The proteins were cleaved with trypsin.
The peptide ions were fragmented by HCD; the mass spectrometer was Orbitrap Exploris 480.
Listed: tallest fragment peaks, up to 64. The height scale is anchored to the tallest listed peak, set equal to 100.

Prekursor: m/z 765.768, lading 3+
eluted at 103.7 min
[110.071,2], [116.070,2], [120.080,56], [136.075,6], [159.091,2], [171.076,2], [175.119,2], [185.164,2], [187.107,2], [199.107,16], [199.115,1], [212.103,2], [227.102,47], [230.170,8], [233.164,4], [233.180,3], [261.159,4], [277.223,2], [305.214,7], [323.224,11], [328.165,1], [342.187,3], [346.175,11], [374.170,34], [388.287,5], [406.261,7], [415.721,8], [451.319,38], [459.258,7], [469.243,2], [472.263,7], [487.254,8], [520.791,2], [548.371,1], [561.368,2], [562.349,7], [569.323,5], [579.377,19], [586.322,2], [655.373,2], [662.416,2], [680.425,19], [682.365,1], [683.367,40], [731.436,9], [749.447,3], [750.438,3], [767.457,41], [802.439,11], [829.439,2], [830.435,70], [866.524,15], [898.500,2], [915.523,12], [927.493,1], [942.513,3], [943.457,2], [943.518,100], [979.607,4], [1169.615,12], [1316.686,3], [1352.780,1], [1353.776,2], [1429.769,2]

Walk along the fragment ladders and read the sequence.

The precursor ion at m/z 765.768 carries charge 3+, so its neutral mass is 2294.282 Da.

y series, C-terminal residue first, counted from water plus a proton (19.018):
y1 451.319: +432.301 = K(+304.21)
y2 579.377: +128.058 = Q
y3 680.425: +101.048 = T
y4 767.457: +87.032 = S
y5 866.524: +99.067 = V
y6 979.607: +113.083 = L/I
y(n) 1352.780: +373.173 = a gap that this step does not resolve
Difference between MH+ and the last y ion: 942.51 = a gap that this step does not resolve

b series from the N-terminal end, starting value H+ (1.007):
b1 406.261: +405.254 = T with the terminal +304.21
b2 569.323: +163.062 = Y
b3 683.367: +114.044 = N
b4 830.435: +147.068 = F
b5 943.518: +113.083 = L/I
b7 1169.615: +226.097 = a gap, perhaps E + P
b8 1316.686: +147.071 = F
b9 1429.769: +113.083 = L/I

So far the sequence reads (+304.21)-TYNFL<gap 226.097>FLVSTQK(+304.21), with masses in place of the unread parts. L is written for L/I.

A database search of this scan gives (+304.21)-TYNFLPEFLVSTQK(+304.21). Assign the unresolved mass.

226.097 Da is PE, whose residues add up to 226.095.
Calculated mass 2294.281 Da; observed 2294.282 Da.

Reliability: 99%
Fragment assignments: y1 at 451.319 | y2 at 579.377 | y3 at 680.425 | y4 at 767.457 | y5 at 866.524 | y6 at 979.607 | y9 at 1352.780 | b1 at 406.261 | b2 at 569.323 | b3 at 683.367 | b4 at 830.435 | b5 at 943.518 | b7 at 1169.615 | b8 at 1316.686 | b9 at 1429.769 | y2-18 at 561.368 | y2-17 at 562.349 | y3-18 at 662.416 | y4-18 at 749.447 | a3 at 655.373 | a4 at 802.439 | a5 at 915.523 | internal VS at 187.107 | internal PE-28 at 199.107 | internal PE at 227.102 | internal FL-28 at 233.164 | internal FL at 261.159 | internal PEF at 374.170 | internal FLPE at 487.254 | internal PEFLV at 586.322 | F immonium at 120.080 | Y immonium at 136.075 | whole tag at 305.214 | y9 iso1 at 1353.776